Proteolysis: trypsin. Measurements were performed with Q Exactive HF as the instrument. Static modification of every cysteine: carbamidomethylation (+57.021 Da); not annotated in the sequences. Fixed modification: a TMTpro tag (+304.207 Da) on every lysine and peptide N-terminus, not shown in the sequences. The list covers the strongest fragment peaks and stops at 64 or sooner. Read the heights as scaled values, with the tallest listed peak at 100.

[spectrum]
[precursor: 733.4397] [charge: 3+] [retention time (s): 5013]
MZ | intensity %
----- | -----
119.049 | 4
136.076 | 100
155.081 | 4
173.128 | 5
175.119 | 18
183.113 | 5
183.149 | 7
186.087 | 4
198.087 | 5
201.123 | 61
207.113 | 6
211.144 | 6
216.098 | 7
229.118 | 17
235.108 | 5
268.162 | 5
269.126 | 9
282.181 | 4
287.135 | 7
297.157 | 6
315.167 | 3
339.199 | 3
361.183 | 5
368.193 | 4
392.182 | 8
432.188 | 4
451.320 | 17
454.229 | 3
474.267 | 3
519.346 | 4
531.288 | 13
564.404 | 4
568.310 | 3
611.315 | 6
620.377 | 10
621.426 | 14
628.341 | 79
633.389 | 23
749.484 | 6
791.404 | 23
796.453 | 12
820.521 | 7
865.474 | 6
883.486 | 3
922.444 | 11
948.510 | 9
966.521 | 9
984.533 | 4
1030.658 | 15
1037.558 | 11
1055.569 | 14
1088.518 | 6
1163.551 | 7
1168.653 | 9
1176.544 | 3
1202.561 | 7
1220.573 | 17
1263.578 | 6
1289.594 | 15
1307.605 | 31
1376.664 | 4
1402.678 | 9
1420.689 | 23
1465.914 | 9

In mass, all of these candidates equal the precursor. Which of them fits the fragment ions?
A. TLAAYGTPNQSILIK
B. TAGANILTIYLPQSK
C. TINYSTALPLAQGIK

Pick C, TINYSTALPLAQGIK.

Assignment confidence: 99%
Labelled peaks:
m/z 136.08: immonium Y
m/z 282.18: internal ALP
m/z 451.32: y1
m/z 519.35: b2
m/z 564.40: y2
m/z 621.43: y3
m/z 633.39: b3
m/z 749.48: y4
m/z 796.45: b4
m/z 820.52: y5
m/z 865.47: b5-H2O
m/z 883.49: b5
m/z 966.52: b6-H2O
m/z 984.53: b6
m/z 1030.66: y7
m/z 1037.56: b7-H2O
m/z 1055.57: b7
m/z 1168.65: b8